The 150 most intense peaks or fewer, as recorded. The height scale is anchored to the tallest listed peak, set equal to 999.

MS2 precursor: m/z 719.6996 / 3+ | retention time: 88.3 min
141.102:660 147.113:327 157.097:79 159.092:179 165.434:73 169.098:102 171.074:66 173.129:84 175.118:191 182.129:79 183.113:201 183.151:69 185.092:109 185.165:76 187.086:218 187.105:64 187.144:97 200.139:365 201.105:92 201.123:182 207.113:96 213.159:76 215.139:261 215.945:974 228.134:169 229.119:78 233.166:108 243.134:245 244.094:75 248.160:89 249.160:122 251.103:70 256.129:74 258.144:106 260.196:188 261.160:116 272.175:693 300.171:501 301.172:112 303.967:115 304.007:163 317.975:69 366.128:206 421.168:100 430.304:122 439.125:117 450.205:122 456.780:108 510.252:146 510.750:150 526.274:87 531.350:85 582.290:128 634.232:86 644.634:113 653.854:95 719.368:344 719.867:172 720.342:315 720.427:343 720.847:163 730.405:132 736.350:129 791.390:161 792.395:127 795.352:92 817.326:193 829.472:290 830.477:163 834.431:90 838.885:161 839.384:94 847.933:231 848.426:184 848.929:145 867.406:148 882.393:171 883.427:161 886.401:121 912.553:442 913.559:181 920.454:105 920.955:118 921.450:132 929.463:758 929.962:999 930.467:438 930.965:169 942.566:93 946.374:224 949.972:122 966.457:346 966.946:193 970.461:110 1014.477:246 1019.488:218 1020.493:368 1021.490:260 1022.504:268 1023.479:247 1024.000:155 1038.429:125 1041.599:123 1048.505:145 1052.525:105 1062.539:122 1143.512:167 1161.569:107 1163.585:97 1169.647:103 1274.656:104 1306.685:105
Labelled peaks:
| m/z | ion |
|---|---|
| 147.11 | y1 +K |
| 260.20 | y2 +L |
| 187.14 | y3^2+ +I |
| 430.30 | y4 +G |
| 531.35 | y5 +T |
| 912.55 | y9 |
| 456.78 | y9^2+ |
| 1041.60 | y10 +E |
| 1169.65 | y11 +Q |
| 653.85 | y12^2+ +H |
| 847.93 | y15^2+ +C[+57.0215]DL |
| 929.46 | y16^2+ +Y |
| 1022.50 | y17^2+ +W |
| 300.17 | b2 +LW |
| 920.45 | y16-H2O^2+ |
| 272.18 | a2 |
| 159.09 | immonium W |
| 301.17 | b2 isotope |
| 913.56 | y9 isotope |
| 920.96 | y16-H2O^2+ isotope |
| 921.45 | y16-H2O^2+ 2nd isotope |
| 929.96 | y16^2+ isotope |
| 930.47 | y16^2+ 2nd isotope |
| 930.97 | y16^2+ 3rd isotope |
Suggested sequence: LWYC[+57.0215]DLHQEPNGITGILK [99%]
Formula: C98H149N25O28S
Matched intensity: 31%
Backbone bonds with an ion: 12 of 17
Organism: Bos taurus
Precursor neutral mass: 2156.077 Da
Order not fixed by the main ion series: C4-L6, P10-I13

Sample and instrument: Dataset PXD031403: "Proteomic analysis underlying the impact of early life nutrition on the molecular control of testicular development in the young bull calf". Sample organism: Bos taurus. Sample details: material: testes parenchyma. Peptides were generated by digestion with trypsin. Which instrument and fragmentation? Q Exactive and HCD.